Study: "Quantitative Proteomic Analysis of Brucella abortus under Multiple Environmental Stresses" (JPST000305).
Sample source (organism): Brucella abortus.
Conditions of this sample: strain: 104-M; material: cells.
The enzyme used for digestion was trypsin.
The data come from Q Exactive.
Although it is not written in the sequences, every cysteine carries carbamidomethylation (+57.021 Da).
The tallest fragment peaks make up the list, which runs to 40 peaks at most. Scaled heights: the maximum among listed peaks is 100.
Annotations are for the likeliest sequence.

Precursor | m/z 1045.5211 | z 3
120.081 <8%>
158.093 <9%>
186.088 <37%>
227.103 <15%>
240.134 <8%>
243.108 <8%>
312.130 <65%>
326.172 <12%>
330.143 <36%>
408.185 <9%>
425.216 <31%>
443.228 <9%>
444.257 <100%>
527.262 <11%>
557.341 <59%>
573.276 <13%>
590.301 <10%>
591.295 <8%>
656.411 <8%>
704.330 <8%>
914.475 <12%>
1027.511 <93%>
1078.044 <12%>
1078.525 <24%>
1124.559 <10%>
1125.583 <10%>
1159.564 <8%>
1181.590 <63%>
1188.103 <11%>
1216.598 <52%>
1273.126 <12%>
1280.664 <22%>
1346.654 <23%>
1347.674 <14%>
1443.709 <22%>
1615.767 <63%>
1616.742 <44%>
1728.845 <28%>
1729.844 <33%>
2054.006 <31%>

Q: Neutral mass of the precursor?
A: Multiplying (m/z − 1.00728) by 3 gives a neutral mass of 3133.541 Da.

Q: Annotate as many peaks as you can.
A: 444.257 [y4] | 557.341 [y5] | 656.411 [y6] | 1124.559 [y10] | 1181.590 [y11] | 591.295 [y11++] | 1280.664 [y12] | 1443.709 [y13] | 1615.767 [y15] | 1728.845 [y16] | 914.475 [y17++] | 2054.006 [y19] | 1027.511 [y19++] | 1078.044 [y20++] | 1159.564 [y21++] | 1216.598 [y23++] | 1273.126 [y24++] | 1346.654 [y25++] | 186.088 [b2] | 243.108 [b3] | 330.143 [b4] | 443.228 [b5] | 590.301 [b6] | 312.130 [b4-H2O] | 425.216 [b5-H2O] | 573.276 [b6-NH3] | 158.093 [a2] | 227.103 [internal PE] | 326.172 [internal PEV] | 120.081 [imm(F)] | 1729.844 [y16 iso1]

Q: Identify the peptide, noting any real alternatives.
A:
1) NAGSIFIGGYTPEVIGDYVGGCNHVLPTAR: 99%

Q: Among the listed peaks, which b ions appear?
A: b2, b3, b4, b5 and b6.

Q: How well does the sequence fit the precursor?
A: Calc. m/z 1045.5170, error +3.9 ppm.